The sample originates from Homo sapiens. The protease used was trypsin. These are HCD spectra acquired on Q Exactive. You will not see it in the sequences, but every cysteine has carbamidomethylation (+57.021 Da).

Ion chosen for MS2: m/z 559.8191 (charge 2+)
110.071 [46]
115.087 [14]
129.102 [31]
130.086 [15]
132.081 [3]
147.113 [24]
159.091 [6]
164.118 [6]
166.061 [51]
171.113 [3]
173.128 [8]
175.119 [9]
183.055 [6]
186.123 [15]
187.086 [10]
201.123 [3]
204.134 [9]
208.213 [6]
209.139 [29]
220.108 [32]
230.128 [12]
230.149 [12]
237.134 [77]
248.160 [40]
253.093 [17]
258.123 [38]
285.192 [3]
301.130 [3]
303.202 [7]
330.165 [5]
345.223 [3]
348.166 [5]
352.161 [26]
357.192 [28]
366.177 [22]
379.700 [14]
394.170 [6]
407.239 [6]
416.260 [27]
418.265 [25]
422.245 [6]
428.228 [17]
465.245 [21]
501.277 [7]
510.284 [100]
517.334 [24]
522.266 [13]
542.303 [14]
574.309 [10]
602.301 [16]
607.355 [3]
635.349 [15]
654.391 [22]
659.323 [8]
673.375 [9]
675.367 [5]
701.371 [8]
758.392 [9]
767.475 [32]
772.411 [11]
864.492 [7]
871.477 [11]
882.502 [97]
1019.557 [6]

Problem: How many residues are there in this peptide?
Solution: Residue count: 10.

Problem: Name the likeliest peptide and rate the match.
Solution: VHDLHVGITK
Confidence in the match: near certain

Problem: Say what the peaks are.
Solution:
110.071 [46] [H immonium]
115.087 [14] [unknown]
129.102 [31] [y1-H2O]
130.086 [15] [y1-NH3]
132.081 [3] [unknown]
147.113 [24] [y1]
159.091 [6] [unknown]
164.118 [6] [unknown]
166.061 [51] [unknown]
171.113 [3] [int GI]
173.128 [8] [unknown]
175.119 [9] [unknown]
183.055 [6] [unknown]
186.123 [15] [unknown]
187.086 [10] [unknown]
201.123 [3] [unknown]
204.134 [9] [unknown]
208.213 [6] [unknown]
209.139 [29] [a2]
220.108 [32] [unknown]
230.128 [12] [unknown]
230.149 [12] [y2-H2O]
237.134 [77] [b2]
248.160 [40] [y2]
253.093 [17] [int HD]
258.123 [38] [unknown]
285.192 [3] [unknown]
301.130 [3] [unknown]
303.202 [7] [unknown]
330.165 [5] [unknown]
345.223 [3] [unknown]
348.166 [5] [unknown]
352.161 [26] [b3]
357.192 [28] [unknown]
366.177 [22] [int HDL]
379.700 [14] [b7(2+)]
394.170 [6] [unknown]
407.239 [6] [int LHVG]
416.260 [27] [unknown]
418.265 [25] [y4]
422.245 [6] [unknown]
428.228 [17] [unknown]
465.245 [21] [b4]
501.277 [7] [y9-H2O(2+)]
510.284 [100] [y9(2+)]
517.334 [24] [y5]
522.266 [13] [unknown]
542.303 [14] [unknown]
574.309 [10] [a5]
602.301 [16] [b5]
607.355 [3] [unknown]
635.349 [15] [unknown]
654.391 [22] [y6]
659.323 [8] [unknown]
673.375 [9] [a6]
675.367 [5] [unknown]
701.371 [8] [b6]
758.392 [9] [b7]
767.475 [32] [y7]
772.411 [11] [unknown]
864.492 [7] [y8-H2O]
871.477 [11] [b8]
882.502 [97] [y8]
1019.557 [6] [y9]

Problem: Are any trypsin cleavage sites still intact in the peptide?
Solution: None were missed.

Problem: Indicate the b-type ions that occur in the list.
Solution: b2, b3, b4, b5, b6, b7 and b8.

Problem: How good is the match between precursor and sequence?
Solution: Using the theoretical m/z of 559.8195, one obtains an error of -0.7 ppm.

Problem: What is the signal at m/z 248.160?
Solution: The peak at m/z 248.160 belongs to y2, i.e. the last 2 residues (TK), charge 1+.